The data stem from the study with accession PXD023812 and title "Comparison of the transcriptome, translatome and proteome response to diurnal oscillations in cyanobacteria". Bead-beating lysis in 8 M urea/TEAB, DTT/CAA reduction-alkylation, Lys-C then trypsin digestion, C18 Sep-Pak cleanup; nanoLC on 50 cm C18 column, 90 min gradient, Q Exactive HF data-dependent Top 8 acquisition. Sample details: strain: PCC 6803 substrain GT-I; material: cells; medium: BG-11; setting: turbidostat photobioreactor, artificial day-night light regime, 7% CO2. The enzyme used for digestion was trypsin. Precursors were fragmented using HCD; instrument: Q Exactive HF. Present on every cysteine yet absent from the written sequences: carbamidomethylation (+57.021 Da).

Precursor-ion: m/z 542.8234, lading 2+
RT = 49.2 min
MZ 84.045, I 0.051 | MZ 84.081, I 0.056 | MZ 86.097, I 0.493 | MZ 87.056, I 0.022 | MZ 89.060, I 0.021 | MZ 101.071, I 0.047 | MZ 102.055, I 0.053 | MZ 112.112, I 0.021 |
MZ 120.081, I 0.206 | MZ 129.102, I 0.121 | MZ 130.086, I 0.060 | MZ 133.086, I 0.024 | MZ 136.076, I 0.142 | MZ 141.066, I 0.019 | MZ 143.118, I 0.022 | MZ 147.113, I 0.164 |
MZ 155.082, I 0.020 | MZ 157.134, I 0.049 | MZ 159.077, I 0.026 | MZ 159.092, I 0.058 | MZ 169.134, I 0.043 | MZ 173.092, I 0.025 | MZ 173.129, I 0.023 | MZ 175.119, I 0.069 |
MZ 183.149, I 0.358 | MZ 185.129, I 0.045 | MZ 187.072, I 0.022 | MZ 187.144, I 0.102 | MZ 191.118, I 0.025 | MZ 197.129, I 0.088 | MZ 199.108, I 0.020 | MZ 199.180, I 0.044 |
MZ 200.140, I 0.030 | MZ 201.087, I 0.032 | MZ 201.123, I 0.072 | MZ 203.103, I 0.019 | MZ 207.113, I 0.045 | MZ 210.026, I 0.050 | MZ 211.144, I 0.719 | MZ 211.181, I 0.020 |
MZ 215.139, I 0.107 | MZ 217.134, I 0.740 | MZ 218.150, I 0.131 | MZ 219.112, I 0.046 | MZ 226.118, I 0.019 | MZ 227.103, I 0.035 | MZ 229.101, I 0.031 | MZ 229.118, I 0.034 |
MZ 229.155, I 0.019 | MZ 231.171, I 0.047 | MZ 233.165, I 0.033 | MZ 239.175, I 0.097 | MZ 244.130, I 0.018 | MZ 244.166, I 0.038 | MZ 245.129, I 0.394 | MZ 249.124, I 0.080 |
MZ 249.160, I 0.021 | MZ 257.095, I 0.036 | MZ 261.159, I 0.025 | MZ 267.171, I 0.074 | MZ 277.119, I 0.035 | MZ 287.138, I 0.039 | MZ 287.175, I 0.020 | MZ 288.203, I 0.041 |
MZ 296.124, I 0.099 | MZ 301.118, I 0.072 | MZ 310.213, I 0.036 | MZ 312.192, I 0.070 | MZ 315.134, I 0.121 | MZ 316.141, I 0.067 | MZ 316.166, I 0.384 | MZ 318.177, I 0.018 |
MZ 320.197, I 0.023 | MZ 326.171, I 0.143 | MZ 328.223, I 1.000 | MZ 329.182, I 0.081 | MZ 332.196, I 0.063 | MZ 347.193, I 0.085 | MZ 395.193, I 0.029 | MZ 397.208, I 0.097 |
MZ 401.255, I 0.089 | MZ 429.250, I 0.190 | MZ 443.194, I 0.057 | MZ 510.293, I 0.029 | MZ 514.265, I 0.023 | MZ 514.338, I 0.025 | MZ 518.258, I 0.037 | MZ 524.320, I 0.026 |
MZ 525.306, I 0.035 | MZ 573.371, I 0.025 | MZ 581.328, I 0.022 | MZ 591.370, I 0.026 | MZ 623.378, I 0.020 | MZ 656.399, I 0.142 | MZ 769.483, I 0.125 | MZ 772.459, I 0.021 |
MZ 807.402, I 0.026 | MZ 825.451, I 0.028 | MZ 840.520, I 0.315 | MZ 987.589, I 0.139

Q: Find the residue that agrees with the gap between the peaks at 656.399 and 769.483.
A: Peak-to-peak difference 113.084; matches leucine or isoleucine (L/I), residue mass 113.084.

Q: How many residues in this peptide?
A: Length: 10 residues.

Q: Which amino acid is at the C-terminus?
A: Lysine (K).

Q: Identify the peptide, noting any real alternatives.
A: PFALIPVEAK (prob. 99%)

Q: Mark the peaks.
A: 84.045 immonium E-H2O, 84.081 immonium K-NH3, 86.097 immonium L/I, 102.055 immonium E, 120.081 immonium F, 129.102 y1-H2O+, 130.086 y1-NH3+, 147.113 y1+, 200.140 y2-H2O+, 201.123 y2-NH3+, 217.134 a2+, 218.150 y2+, 245.129 b2+, 310.213 internal-IPV, 316.166 b3+, 326.171 internal-PVE, 329.182 y3-H2O+, 332.196 internal-FAL, 347.193 y3+, 397.208 internal-PVEA, 401.255 a4+, 429.250 b4+, 524.320 b5-H2O+, 525.306 y5-H2O+, 656.399 y6+, 769.483 y7+, 840.520 y8+, 987.589 y9+

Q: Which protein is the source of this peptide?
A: Sll1949 protein (sll1949, P73819), residues 85 to 94.

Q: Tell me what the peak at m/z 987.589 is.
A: The ion y9+ accounts for m/z 987.589: the last 9 residues (FALIPVEAK), charge 1+.